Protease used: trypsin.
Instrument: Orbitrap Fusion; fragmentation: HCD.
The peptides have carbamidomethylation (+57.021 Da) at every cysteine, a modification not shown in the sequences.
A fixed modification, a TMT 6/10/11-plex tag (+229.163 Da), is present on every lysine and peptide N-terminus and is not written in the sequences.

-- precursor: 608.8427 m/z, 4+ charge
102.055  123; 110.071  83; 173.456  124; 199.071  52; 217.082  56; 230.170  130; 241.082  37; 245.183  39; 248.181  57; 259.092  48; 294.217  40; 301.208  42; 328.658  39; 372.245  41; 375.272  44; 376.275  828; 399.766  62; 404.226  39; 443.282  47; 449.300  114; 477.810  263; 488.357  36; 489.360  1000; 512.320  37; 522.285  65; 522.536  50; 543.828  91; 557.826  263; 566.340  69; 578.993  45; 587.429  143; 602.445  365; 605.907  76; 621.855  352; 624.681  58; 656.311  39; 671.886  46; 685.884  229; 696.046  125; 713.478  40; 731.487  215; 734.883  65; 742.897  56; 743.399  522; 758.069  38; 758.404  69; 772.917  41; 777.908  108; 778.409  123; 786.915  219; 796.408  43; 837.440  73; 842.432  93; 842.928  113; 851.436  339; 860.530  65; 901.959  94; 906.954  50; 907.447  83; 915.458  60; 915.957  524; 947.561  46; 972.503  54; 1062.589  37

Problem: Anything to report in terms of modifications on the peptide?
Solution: No modification to report.

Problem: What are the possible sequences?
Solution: KPNVGCQQDSEELLK [99%]

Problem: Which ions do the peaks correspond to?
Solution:
102.06: immonium E
199.07: internal SE-H2O
217.08: internal SE
230.17: whole tag
241.08: internal EE-H2O
245.18: y2²⁺
259.09: internal EE
294.22: b1²⁺
376.28: y1
399.77: b3²⁺
449.30: b4²⁺
477.81: b5²⁺
489.36: y2
557.83: b6²⁺
587.43: b1
602.45: y3
621.86: b7²⁺
685.88: b8²⁺
713.48: y4-H2O
731.49: y4
734.88: b9-NH3²⁺
743.40: b9²⁺
777.91: b10-H2O²⁺
778.41: b10-NH3²⁺
786.92: b10²⁺
842.43: b11-H2O²⁺
842.93: b11-NH3²⁺
851.44: b11²⁺
860.53: y5
906.95: b12-H2O²⁺
907.45: b12-NH3²⁺
915.96: b12²⁺
947.56: y6
972.50: b13²⁺
1062.59: y7

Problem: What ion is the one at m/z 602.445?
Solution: Peak m/z 602.445 -> y3: the last 3 residues (LLK), charge 1+.

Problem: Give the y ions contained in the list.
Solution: y1, y2, y3, y4, y5, y6 and y7.

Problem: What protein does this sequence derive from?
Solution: Ubiquitin-like modifier-activating enzyme 6 (UBA6, A0AVT1), residues 342 to 356.

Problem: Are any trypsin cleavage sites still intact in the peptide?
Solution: No site was missed.